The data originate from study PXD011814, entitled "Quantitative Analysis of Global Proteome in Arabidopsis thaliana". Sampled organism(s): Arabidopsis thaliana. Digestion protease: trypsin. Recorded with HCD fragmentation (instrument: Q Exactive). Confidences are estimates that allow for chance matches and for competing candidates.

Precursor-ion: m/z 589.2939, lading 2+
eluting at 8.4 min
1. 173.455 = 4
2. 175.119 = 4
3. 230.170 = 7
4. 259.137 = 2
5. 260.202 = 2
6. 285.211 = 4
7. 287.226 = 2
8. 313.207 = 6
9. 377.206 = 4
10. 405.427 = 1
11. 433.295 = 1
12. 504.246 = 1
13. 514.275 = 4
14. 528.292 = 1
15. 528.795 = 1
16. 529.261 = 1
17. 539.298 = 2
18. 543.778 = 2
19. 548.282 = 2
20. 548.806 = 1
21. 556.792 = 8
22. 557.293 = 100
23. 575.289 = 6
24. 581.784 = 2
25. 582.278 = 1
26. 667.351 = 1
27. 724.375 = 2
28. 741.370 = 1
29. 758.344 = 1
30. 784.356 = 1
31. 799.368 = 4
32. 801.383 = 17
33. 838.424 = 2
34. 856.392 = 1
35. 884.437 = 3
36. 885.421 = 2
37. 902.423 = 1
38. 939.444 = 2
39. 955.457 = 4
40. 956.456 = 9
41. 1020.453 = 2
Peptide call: [+229.1629]-M[+15.9949]PEAGGNTR
Confidence in the match: 0.99
Modifications: a TMT 6/10/11-plex tag on the N-terminus and oxidation on M1 | Bonds covered: 4 of 8 | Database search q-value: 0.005 | From protein: Monosaccharide-sensing protein 1 (MSSP1, Q96290) | Protein positions: 310-318
Peak labels: 175.119: y1, 575.289: y6, 801.383: y8, 377.206: b1, 902.423: b7, 259.137: y2-NH3, 784.356: y8-NH3, 539.298: b3-CH4SO, 838.424: b7-CH4SO, 557.293: parent-CH4SO(2+), 230.170: tag ion